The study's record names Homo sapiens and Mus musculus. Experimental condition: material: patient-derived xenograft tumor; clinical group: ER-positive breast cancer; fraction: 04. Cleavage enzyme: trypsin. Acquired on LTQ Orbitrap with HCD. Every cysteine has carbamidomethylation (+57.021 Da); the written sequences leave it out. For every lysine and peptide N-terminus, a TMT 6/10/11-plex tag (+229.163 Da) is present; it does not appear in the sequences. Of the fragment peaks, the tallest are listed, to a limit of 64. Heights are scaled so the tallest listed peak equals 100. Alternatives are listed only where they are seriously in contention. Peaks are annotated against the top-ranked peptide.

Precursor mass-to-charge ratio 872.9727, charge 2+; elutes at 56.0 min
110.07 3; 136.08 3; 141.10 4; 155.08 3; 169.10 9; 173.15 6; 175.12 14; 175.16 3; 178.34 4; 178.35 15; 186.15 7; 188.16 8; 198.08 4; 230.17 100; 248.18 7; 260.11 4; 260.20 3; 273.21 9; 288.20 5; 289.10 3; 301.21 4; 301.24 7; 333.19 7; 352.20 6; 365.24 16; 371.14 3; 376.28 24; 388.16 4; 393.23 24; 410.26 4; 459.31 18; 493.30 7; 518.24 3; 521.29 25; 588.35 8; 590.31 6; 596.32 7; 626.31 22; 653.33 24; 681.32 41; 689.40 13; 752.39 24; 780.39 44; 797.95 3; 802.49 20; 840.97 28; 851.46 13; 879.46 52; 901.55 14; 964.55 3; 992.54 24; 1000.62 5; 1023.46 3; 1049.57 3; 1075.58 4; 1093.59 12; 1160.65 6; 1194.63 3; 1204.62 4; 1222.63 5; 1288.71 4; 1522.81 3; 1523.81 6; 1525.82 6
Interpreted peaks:
- 376.28: y1 +K
- 393.23: b1 +Y
- 521.29: b2 +Q
- 681.32: b3 +C
- 780.39: b4 +V
- 879.46: b5 +V
- 992.54: b6 +L
- 1093.59: b7 +T
- 1222.63: b8 +E
- 459.31: y2-CH4SO
- 588.35: y3-CH4SO
- 689.40: y4-CH4SO
- 802.49: y5-CH4SO
- 901.55: y6-CH4SO
- 1000.62: y7-CH4SO
- 1160.65: y8-CH4SO
- 1288.71: y9-CH4SO
- 1075.58: b7-H2O
- 1204.62: b8-H2O
- 365.24: a1
- 493.30: a2
- 653.33: a3
- 752.39: a4
- 851.46: a5
- 964.55: a6
- 1194.63: a8
- 840.97: parent-CH4SO^2
- 388.16: internal QCV
- 136.08: immonium Y
- 230.17: whole tag
Hits:
1. YQCVVLTEM[+15.9949]K (prob. 99%)
Formula: C71[13C]8H131N15[15N]2O22S2 | Calculated mass: 1743.9305 Da | Intensity explained: 74% | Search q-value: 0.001 | Protein: Ubiquitin-like modifier-activating enzyme 6 (UBA6, A0AVT1) | Organism: Homo sapiens | Measured neutral mass: 1743.931 Da | Residues whose order the peaks leave open: none